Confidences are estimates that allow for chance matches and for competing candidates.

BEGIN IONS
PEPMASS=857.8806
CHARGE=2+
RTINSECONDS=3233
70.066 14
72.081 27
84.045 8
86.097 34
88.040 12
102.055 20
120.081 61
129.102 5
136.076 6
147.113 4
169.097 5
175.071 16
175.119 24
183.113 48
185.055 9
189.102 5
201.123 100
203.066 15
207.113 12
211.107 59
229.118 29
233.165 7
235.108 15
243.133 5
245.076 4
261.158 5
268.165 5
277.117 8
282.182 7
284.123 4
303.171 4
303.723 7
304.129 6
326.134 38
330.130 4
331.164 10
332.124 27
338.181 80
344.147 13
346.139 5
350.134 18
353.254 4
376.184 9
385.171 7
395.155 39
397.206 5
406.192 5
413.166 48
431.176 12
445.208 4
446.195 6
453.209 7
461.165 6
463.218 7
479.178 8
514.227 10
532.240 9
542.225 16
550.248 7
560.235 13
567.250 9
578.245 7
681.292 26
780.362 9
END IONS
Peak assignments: 175.12 is y1; 338.18 is y2; 453.21 is y3; 567.25 is y4; 681.29 is y5; 780.36 is y6; 229.12 is b2; 344.15 is b3; 431.18 is b4; 578.25 is b5; 211.11 is b2-H2O; 326.13 is b3-H2O; 413.17 is b4-H2O; 560.24 is b5-H2O; 102.06 is a1; 201.12 is a2; 550.25 is a5; 175.07 is internal DS-CO; 185.06 is internal DS-H2O; 203.07 is internal DS; 207.11 is internal SF-CO; 233.17 is internal FL-CO; 235.11 is internal SF; 245.08 is internal DE; 261.16 is internal FL; 332.12 is internal DSF-H2O; 350.13 is internal DSF; 376.18 is internal FLD; 463.22 is internal DSFL; 72.08 is immonium V; 84.05 is immonium E-H2O; 86.10 is immonium L/I; 88.04 is immonium D; 120.08 is immonium F; 136.08 is immonium Y
Top candidate: EVDSFLDEVNNDYR, probability 0.99
Modifications: none | Theoretical neutral mass: 1713.7482 Da | Error: -0.9 ppm | Explained intensity: 75% | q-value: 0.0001 | Order not shown by the fragments: E1-V2, L6-E8

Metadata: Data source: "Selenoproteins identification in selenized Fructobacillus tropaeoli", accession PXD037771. Taxon: Fructobacillus tropaeoli. Recorded for this sample: strain: CRL 2034; material: cell-free extract; medium: MRSf; time: 24 h growth; extract: size-exclusion chromatography selenium peak fraction, trypsin digest. Protease: trypsin. The spectra come from Q Exactive HF, and fragmentation was by HCD.